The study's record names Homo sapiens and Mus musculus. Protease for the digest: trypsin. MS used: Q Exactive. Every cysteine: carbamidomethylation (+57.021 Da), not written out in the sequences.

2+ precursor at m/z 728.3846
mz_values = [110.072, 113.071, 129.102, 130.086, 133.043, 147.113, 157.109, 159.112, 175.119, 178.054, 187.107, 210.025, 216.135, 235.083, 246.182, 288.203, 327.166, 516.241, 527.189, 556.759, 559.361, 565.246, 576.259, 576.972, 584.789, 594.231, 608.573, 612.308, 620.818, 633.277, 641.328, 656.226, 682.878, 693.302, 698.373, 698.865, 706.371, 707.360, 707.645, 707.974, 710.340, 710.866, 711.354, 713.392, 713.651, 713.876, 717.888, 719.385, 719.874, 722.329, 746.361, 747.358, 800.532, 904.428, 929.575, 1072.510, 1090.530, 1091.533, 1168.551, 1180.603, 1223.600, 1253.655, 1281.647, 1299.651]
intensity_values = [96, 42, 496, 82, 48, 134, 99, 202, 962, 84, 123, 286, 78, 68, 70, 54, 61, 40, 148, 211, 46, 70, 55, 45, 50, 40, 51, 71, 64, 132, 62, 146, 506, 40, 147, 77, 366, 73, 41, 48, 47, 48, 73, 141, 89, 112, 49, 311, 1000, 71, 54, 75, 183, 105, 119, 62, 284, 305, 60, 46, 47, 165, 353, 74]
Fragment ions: 175.12 [y1+ +R]; 288.20 [y2+ +I]; 559.36 [y5+ +ATV]; 800.53 [y7+ +IK]; 929.58 [y8+ +E]; 620.82 [y10++ +CE[Cation:Na]]; 216.14 [b2+ +SK]; 527.19 [b4+ +CE[Cation:Na]]; 656.23 [b5+ +E]; 1168.55 [b10+]; 584.79 [b10++]; 1281.65 [b11+ +I]; 641.33 [b11++]; 157.11 [y1-H2O+]; 1223.60 [y10-NH3+]; 612.31 [y10-NH3++]; 1253.66 [a11+]; 719.39 [parent-H2O++]; 719.87 [parent-NH3++]; 133.04 [imm. C(cam)]
Best candidate: SKCEEIKATVIR plus a sodium ion in place of a proton (+21.982 Da), site not determined [90%]